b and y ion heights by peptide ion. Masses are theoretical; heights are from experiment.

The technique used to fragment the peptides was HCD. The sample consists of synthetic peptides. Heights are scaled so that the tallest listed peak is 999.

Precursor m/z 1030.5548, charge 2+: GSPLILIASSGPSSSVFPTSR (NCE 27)
(175.119 67) y1,
(242.114 59) b3,
(262.151 61) y2,
(355.198 326) b4,
(460.251 980) y4,
(468.282 584) b5,
(581.366 741) b6,
(607.320 360) y5,
(694.450 442) b7,
(706.388 78) y6,
(765.487 364) b8,
(793.420 86) y7,
(852.519 192) b9,
(880.452 56) y8,
(958.528 41) y19++,
(996.572 53) b11,
(1064.537 652) y10,
(1121.559 883) y11,
(1208.591 500) y12,
(1295.623 773) y13,
(1366.660 999) y14,
(1479.744 473) y15,
(1592.828 322) y16

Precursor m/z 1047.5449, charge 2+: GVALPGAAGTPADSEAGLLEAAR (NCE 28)
(157.097 82) b2,
(175.119 59) y1,
(228.134 790) b3,
(317.193 48) y3,
(341.218 128) b4,
(446.236 49) y4,
(559.320 34) y5,
(566.330 87) b7,
(637.367 102) b8,
(650.331 29) y13++,
(795.436 114) b10,
(800.462 31) y8,
(877.439 999) y19++,
(933.981 105) y20++,
(1016.537 165) y10,
(1131.564 39) y11,
(1299.654 588) y13,
(1400.702 77) y14,
(1457.723 214) y15,
(1528.760 109) y16,
(1656.819 72) y18,
(1753.871 363) y19

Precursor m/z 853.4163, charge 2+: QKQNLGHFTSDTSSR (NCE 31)
(175.119 115) y1,
(257.161 59) b2,
(385.219 191) b3,
(450.231 735) y4,
(565.258 69) y5,
(652.290 106) y6,
(725.339 194) y13++,
(753.337 448) y7,
(789.387 296) y14++,
(900.406 631) y8,
(1037.465 319) y9,
(1094.486 999) y10,
(1207.570 193) y11,
(1321.613 283) y12,
(1449.672 93) y13

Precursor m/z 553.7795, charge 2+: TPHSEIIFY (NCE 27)
(182.081 798) y1,
(329.150 852) y2,
(389.708 40) b7++,
(442.234 24) y3,
(463.243 31) b8++,
(552.241 75) b5,
(665.325 524) b6,
(778.409 999) b7,
(925.478 341) b8

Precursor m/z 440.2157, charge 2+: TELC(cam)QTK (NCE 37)
(147.113 278) y1,
(231.098 830) b2,
(248.160 490) y2,
(268.628 16) y4++,
(344.182 38) b3,
(376.219 299) y3,
(536.250 999) y4,
(649.334 869) y5,
(778.376 166) y6

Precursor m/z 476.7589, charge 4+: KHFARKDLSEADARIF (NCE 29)
(166.086 590) y1,
(346.690 79) y6++,
(404.888 198) b10+++,
(413.230 157) b3,
(428.567 193) b11+++,
(435.271 198) y3,
(466.909 171) b12+++,
(506.309 739) y4,
(542.622 82) b14+++,
(580.316 148) b15+++,
(592.644 266) y15+++,
(606.828 393) b10++,
(621.336 999) y5,
(632.830 186) y11++,
(642.346 135) b11++,
(692.373 374) y6,
(821.415 92) y7